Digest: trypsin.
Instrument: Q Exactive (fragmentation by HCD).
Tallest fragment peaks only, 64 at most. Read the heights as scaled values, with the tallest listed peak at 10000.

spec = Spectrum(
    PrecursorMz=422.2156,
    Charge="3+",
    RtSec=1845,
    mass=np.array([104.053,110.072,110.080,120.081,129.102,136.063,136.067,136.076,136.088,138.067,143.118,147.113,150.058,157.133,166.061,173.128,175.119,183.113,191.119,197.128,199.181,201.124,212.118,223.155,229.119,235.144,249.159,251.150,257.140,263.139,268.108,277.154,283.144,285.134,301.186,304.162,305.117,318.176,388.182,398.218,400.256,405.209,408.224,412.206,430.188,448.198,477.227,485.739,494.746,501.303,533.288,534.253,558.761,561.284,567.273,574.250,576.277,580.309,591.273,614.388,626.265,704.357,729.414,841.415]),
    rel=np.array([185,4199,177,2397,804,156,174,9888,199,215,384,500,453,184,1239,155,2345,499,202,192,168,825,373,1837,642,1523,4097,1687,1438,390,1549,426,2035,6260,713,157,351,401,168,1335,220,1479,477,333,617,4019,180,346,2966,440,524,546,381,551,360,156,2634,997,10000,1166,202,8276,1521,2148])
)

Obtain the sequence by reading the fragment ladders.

Since the precursor at m/z 422.2156 has charge 3+, its neutral mass is 1263.625 Da.

y series (read from the C-terminus; start 19.018, water plus a proton):
y1 175.119: +156.101 = R
y2 304.162: +129.043 = E
y3 405.209: +101.047 = T
y4 534.253: +129.044 = E
y5 591.273: +57.020 = G
y6 704.357: +113.084 = L/I
y7 841.415: +137.058 = H
From the end of the y ladder to the whole peptide (MH+): 423.22 = an open gap

b series read N-terminus first; origin at a proton (1.007):
b2 277.154: +276.147 = a gap that fits L/I + Y (order open)
b4 561.284: +284.130 = a gap that fits F + H (order open)

Across the two ladders, b 277.154 to the complement of y 841.415: 147.07 = F

Result: [276.147 Da]FHLGETER, incomplete where a mass is shown. Mass does not tell L from I, so L stands for either.

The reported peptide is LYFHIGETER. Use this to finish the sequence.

276.147: LY, 276.147 by calculation
Its calculated mass is 1263.625 Da, and the precursor gives 1263.625.

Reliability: 99%
Interpreted peaks:
m/z 110.072: immonium H
m/z 120.081: immonium F
m/z 136.076: immonium Y
m/z 175.119: y1
m/z 223.155: internal HI-CO
m/z 249.159: a2
m/z 251.150: internal HI
m/z 257.140: internal FH-CO
m/z 277.154: b2
m/z 285.134: internal FH
m/z 304.162: y2
m/z 388.182: y3-NH3
m/z 398.218: internal FHI
m/z 405.209: y3
m/z 412.206: y7-H2O 2+
m/z 448.198: internal YFH
m/z 485.739: y8-H2O 2+
m/z 494.746: y8 2+
m/z 533.288: a4
m/z 534.253: y4
m/z 561.284: b4
m/z 567.273: y9-H2O 2+
m/z 574.250: y5-NH3
m/z 576.277: y9 2+
m/z 591.273: y5
m/z 704.357: y6
m/z 841.415: y7